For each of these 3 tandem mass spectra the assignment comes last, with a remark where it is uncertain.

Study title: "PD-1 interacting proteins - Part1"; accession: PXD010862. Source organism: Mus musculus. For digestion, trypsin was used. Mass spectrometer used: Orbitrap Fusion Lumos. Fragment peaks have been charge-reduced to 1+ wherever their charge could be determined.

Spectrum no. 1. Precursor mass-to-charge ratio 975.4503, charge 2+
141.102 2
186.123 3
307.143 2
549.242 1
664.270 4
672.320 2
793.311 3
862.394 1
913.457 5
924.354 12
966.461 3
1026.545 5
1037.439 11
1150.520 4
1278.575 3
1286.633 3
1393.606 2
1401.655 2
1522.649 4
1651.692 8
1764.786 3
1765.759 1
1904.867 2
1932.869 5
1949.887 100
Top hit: [Carbamidomethyl]-KLEEDQIIMEDQNC[Carbamidomethyl]K
Assignment confidence: 80%
Close rivals: K[Carbamidomethyl]LEEDQIIMEDQNC[Carbamidomethyl]K (prob. 5%)
Too few site-determining ions to place the modification firmly.
Species: Mus musculus
Labelled peaks under the best match: b1 186.123 | y2 307.143 | y4 549.242 | y5 664.270 | b5 672.320 | y6 793.311 | b7 913.457 | y7 924.354 | b8 1026.545 | y8 1037.439 | y9 1150.520 | y10 1278.575 | b10 1286.633 | y11 1393.606 | b11 1401.655 | y12 1522.649 | y13 1651.692 | y14 1764.786 | precursor 1949.887

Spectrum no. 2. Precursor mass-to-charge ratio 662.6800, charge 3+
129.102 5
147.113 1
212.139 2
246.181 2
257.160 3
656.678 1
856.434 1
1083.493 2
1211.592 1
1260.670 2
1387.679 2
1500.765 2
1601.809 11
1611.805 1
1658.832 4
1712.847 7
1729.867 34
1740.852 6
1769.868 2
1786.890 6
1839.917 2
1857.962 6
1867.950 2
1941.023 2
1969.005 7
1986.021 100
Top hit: [Carbamidomethyl]-AKQTLENERGELANEVK
Assignment confidence: 75%
Close rivals: AK[Carbamidomethyl]QTLENERGELANEVK (prob. 15%)
Too few site-determining ions to place the modification firmly.
Species: Mus musculus
Labelled peaks under the best match: y1-H2O 129.102 | y1 147.113 | y2 246.181 | b2 257.160 | precursor-H2O 3+ 656.678 | y15-H2O 2+ 856.434 | y12 1387.679 | y13 1500.765 | y14 1601.809 | b14 1611.805 | y15-NH3 1712.847 | y15 1729.867 | b15 1740.852 | b16 1839.917 | y16 1857.962 | precursor 1986.021

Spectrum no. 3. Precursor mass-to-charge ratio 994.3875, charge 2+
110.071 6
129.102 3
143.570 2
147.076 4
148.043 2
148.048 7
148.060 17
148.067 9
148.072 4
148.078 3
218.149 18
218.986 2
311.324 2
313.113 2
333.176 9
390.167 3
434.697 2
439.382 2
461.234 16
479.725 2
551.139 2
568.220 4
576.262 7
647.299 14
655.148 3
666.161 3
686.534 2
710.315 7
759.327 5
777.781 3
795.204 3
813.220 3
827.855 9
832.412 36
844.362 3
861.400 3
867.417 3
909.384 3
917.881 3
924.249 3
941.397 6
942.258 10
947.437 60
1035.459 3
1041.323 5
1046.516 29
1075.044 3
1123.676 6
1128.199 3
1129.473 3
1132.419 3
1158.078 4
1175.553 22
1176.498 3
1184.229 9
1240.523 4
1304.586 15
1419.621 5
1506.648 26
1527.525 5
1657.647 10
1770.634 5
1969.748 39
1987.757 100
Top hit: GTGDC[Trioxidation]SDEEVDGKADGADAK
Assignment confidence: 90%
Modified residues: trioxidation on C5
Species: Mus musculus
Labelled peaks: y1-H2O 129.102 | y2 218.149 | b4-H2O 313.113 | y3 333.176 | y5 461.234 | b6-H2O 551.139 | y6 576.262 | y7 647.299 | b7-H2O 666.161 | y14 2+ 710.315 | b8-H2O 795.204 | b8 813.220 | y9 832.412 | b9-H2O 924.249 | b9 942.258 | y10 947.437 | b10 1041.323 | y11 1046.516 | y12 1175.553 | y13 1304.586 | y14 1419.621 | y15 1506.648 | b15 1527.525 | y16 1657.647 | b18 1770.634 | precursor 1987.757